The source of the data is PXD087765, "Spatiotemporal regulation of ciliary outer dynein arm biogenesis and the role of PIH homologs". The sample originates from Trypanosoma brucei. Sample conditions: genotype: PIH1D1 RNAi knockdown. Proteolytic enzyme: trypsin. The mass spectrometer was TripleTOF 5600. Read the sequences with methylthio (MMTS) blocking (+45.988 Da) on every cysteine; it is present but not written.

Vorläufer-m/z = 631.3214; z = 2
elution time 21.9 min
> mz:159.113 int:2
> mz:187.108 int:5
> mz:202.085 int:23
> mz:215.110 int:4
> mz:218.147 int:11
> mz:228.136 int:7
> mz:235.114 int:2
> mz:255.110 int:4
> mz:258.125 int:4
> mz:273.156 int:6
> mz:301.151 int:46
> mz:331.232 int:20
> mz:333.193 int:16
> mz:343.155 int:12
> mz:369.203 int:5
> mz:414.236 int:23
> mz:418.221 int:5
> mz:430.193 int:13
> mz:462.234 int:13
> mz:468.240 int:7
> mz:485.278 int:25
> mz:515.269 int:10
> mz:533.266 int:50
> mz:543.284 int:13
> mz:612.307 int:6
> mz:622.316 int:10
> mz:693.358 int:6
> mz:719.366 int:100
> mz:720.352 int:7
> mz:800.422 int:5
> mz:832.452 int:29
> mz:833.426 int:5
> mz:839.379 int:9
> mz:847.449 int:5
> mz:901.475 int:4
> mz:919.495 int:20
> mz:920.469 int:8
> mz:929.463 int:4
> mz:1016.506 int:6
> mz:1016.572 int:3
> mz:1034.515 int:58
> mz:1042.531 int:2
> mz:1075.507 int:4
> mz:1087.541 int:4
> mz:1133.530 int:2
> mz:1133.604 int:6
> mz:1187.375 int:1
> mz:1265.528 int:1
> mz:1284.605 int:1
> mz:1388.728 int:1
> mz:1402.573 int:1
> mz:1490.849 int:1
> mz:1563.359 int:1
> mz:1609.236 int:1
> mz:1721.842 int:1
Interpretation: GAVDSLSVAEGTR - 99%
Formula: C51H88N16O21 | Calculated monoisotopic mass: 1260.6310 Da | Backbone bonds with an ion: 9 of 12 | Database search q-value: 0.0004 | Organism: Trypanosoma brucei | Measured neutral mass: 1260.628 Da | Residues the ladder does not order: G1-A2, S7-V8, G11-T12
Identified fragments: 159.113 = int. SV-CO, 187.108 = int. SV, 228.136 = b3, 333.193 = y3, 343.155 = b4, 430.193 = b5, 462.234 = y4, 515.269 = y5-H2O, 533.266 = y5, 543.284 = b6, 612.307 = b7-H2O, 622.316 = p-H2O^2, 719.366 = y7, 800.422 = b9, 832.452 = y8, 901.475 = y9-H2O, 919.495 = y9, 929.463 = b10, 1016.506 = y10-H2O, 1034.515 = y10, 1087.541 = b12, 1133.604 = y11